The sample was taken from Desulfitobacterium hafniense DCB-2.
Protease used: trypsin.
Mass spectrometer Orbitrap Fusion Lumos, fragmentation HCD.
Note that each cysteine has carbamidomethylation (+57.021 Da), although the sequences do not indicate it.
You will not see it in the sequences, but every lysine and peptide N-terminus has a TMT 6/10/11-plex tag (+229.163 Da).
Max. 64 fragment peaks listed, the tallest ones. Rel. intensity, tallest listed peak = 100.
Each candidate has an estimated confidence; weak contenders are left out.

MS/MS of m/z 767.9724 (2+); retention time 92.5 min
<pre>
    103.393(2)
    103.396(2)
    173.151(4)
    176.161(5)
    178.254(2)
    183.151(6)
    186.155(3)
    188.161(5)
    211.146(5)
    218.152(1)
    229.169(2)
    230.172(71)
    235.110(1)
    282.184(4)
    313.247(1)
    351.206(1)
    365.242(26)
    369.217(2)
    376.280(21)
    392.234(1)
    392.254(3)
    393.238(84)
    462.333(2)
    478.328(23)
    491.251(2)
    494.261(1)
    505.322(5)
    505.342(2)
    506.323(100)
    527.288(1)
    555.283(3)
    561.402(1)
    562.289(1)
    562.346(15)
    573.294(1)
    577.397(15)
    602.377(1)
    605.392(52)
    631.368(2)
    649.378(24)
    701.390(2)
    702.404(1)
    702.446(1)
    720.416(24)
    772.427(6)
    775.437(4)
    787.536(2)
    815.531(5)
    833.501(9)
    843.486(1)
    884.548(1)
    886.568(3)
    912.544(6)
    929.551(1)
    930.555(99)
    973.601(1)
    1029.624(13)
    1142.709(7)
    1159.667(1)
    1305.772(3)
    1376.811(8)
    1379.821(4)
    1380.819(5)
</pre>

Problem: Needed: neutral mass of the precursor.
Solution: That works out to 1533.930 Da: (m/z − 1.00728) × 2.

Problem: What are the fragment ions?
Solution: b2 at 506.32, y7 at 930.56, b1 at 393.24, tag ion at 230.17, b3 at 605.39, a1 at 365.24, y5 at 720.42, y4 at 649.38, a2 at 478.33, y1 at 376.28, a3 at 577.40, y3 at 562.35, y8 at 1029.62, y6 at 833.50, y9 at 1142.71, y7-H2O at 912.54, internal PL-CO at 183.15, y2 at 505.32, b5 at 815.53, internal PL at 211.15, internal PLA at 282.18, b6 at 886.57, internal PLASGE at 555.28, internal PLAS at 369.22, y4-H2O at 631.37, a5 at 787.54, y5-H2O at 702.40, b9 at 1159.67, b4 at 702.45, b7 at 973.60

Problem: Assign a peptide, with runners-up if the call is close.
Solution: YLVPLASGEK - 99%

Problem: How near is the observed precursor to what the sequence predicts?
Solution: The expected m/z is 767.9659, making the error +8.5 ppm.

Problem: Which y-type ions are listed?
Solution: y1, y2, y3, y4, y5, y6, y7, y8 and y9.